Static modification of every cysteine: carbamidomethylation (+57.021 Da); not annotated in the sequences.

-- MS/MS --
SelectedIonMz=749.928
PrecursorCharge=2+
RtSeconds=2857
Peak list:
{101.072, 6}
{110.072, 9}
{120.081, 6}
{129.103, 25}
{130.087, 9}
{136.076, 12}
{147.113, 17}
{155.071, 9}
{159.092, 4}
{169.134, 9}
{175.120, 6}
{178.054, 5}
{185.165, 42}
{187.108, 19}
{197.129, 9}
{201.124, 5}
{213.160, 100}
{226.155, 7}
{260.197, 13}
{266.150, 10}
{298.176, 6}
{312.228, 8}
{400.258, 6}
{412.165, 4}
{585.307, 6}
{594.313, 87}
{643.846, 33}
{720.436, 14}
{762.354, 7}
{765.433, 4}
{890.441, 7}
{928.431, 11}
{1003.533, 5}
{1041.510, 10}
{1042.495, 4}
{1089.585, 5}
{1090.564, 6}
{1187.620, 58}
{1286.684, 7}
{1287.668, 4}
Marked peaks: {"147.113": "y1 +K", "260.197": "y2 +I", "762.354": "y6", "890.441": "y7 +K", "1003.533": "y8 +L", "1090.564": "y9 +S", "1187.620": "y10 +P", "594.313": "y10++", "1286.684": "y11 +V", "643.846": "y11++", "213.160": "b2 +VI", "312.228": "b3 +V", "129.103": "y1-H2O", "130.087": "y1-NH3", "585.307": "y10-H2O++", "185.165": "a2", "169.134": "internal VP-CO", "197.129": "internal VP", "201.124": "internal SL", "298.176": "internal PSL"}
Putative IDs:
* VIVPSLKDEEEIK (confidence 99%)
Modifications: none
Share of listed intensity explained: 75%
Backbone bonds with an ion: 8 of 12
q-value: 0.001
Neutral mass: 1497.841 Da
Cleavage: one end was not made by the enzyme
Residues whose order the peaks leave open: V1-I2, D8-E11

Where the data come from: The peptides come from proteins digested with trypsin. Mass spectrometer: Q Exactive. Fragmentation method: HCD.